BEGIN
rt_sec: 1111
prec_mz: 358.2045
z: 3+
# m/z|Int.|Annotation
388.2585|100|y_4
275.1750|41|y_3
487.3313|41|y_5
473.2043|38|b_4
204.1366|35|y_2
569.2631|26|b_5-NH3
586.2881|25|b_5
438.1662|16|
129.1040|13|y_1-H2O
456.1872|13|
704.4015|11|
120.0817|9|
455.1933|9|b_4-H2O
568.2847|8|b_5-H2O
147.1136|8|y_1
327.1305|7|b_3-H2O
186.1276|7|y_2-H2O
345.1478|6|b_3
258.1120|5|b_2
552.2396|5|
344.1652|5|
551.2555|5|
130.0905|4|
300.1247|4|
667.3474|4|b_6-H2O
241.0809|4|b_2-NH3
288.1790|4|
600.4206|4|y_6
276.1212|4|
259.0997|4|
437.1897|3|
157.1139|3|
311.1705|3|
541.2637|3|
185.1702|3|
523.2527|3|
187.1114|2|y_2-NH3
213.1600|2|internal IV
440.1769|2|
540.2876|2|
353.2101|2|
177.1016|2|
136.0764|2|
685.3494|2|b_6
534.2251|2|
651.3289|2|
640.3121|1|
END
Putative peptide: QESQIVLAGK
Est. probability: 99%
Modifications: none
Precursor error: -0.7 ppm
Bonds covered: 8 of 9
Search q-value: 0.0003
Residues whose order the peaks leave open: Q1-E2

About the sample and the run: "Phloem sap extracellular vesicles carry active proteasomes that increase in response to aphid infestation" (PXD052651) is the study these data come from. The biological source of the sample is Cucumis melo var. momordica. Experimental condition: material: phloem sap extracellular vesicles. The peptides come from proteins digested with trypsin. The measurements were made on TripleTOF 5600.